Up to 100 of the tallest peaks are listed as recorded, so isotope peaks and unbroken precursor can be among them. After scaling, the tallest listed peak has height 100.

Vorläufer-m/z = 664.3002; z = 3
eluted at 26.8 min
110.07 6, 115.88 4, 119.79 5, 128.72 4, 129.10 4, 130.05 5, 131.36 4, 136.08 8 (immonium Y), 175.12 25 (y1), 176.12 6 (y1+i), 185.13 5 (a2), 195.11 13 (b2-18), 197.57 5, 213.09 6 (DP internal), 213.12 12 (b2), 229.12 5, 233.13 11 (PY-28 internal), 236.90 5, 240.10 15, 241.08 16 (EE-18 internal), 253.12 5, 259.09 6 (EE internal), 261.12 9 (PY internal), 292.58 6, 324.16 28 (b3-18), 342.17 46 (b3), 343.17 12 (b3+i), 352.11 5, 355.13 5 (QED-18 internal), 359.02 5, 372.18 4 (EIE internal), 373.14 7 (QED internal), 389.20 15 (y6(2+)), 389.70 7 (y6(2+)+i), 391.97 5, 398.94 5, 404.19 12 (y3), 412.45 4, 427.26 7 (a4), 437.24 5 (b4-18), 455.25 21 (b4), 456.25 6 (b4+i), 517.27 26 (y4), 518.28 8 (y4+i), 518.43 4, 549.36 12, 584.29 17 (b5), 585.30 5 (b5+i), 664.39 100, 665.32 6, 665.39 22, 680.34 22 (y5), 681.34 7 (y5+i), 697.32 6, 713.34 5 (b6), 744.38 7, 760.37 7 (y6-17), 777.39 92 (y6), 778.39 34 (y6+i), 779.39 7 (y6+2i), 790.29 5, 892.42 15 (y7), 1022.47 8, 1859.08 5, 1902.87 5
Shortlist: {"(+26)-VSEIEEEQEDPYLNDR": "90%"}
Monoisotopic mass: 1989.8803 Da
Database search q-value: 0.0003

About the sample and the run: Enzyme: trypsin. Spectra were acquired on Q Exactive.